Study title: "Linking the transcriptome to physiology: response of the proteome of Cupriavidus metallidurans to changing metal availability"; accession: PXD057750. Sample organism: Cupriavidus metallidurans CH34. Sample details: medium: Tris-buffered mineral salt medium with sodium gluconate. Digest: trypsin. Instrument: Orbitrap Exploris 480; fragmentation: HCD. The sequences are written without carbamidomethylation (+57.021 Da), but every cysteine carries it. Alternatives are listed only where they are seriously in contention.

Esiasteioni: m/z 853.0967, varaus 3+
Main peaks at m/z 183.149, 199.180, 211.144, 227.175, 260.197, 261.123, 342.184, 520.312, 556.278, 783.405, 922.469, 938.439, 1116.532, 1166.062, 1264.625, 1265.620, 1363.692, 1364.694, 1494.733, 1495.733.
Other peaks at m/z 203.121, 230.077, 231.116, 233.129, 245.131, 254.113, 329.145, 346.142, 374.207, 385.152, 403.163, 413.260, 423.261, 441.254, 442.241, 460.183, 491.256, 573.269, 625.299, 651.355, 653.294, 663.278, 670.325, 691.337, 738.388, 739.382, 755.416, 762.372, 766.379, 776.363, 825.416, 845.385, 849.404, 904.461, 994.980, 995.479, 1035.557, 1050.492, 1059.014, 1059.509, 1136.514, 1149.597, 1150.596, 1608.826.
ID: ILVDQLSVFAALEGTESAAEAASSR with a sodium ion in place of a proton (+21.982 Da); the site is not settled 40%
Peak assignments:
  199.180 a2
  227.175 b2
  423.261 b4-H2O
  491.256 y5
  691.337 y7
  762.372 y8
  845.385 y17++
  849.404 y9
  938.439 y19++
  994.980 y20++
  995.479 y20++ 13C
  1050.492 y21-NH3++
  1059.014 y21++
  1059.509 y21++ 13C
  1116.532 y22++
  1136.514 y12
  1166.062 y23++